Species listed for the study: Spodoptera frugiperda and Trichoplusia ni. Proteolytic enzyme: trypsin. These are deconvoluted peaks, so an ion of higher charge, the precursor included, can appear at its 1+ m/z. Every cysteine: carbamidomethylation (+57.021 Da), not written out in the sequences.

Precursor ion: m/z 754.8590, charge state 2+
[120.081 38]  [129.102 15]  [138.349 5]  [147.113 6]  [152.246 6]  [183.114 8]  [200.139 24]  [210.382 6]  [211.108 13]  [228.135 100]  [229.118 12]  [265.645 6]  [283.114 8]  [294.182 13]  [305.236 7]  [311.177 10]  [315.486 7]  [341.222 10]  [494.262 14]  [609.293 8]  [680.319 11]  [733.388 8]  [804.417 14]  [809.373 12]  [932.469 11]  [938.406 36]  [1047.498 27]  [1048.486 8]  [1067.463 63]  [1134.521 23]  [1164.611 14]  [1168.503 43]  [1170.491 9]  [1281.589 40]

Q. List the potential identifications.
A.
- INLTEEEADAEFK [99%]

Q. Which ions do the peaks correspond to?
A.
- imm. F, 120.081
- y1-H2O, 129.102
- y1, 147.113
- a2, 200.139
- b2-NH3, 211.108
- b2, 228.135
- y2, 294.182
- b3, 341.222
- y4, 494.262
- y5, 609.293
- y6, 680.319
- y7, 809.373
- y8, 938.406
- y9, 1067.463
- y10, 1168.503
- y11, 1281.589

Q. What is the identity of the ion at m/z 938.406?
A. You are looking at y8 at m/z 938.406, which corresponds to the last 8 residues (EEADAEFK), charge 1+.